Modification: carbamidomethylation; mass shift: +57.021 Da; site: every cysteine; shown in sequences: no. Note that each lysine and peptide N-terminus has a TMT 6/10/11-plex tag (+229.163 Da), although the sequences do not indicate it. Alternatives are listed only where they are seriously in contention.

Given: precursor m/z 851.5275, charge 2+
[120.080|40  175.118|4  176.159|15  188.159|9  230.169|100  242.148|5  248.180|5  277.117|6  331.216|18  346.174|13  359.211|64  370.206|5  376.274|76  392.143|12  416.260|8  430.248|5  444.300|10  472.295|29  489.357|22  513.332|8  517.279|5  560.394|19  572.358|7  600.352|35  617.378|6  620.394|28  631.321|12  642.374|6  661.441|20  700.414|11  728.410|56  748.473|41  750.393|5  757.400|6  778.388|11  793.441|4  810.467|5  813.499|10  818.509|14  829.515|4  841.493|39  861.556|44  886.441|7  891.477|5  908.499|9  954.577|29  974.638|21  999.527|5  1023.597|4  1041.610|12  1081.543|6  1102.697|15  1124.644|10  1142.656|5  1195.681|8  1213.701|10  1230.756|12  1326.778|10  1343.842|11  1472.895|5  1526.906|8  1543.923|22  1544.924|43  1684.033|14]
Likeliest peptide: ELQQILSTALK
Certainty: firm
Modifications: only the fixed ones; Monoisotopic mass: 1701.0442 Da; Bonds covered: 10 of 10; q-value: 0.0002; Protein: Uncharacterized protein (NEMVEDRAFT_v1g243450, A7S7W7); Neutral mass: 1701.040 Da
Fragment annotation:
  230.169 whole tag
  242.148 internal-LQ
  331.216 a1
  359.211 b1
  370.206 internal-LQQ
  376.274 y1
  444.300 a2
  472.295 b2
  489.357 y2
  560.394 y3
  572.358 a3
  600.352 b3
  661.441 y4
  700.414 a4
  728.410 b4
  748.473 y5
  813.499 a5
  841.493 b5
  861.556 y6
  954.577 b6
  974.638 y7
  1023.597 b7-H2O
  1041.610 b7
  1102.697 y8
  1124.644 b8-H2O
  1142.656 b8
  1195.681 b9-H2O
  1213.701 b9
  1230.756 y9
  1326.778 b10
  1343.842 y10

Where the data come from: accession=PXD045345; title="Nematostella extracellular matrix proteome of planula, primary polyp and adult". Organism: Nematostella vectensis. Sample details: material: decellularized mesoglea (extracellular matrix). The proteins underwent trypsin digestion. The instrument used was Q Exactive.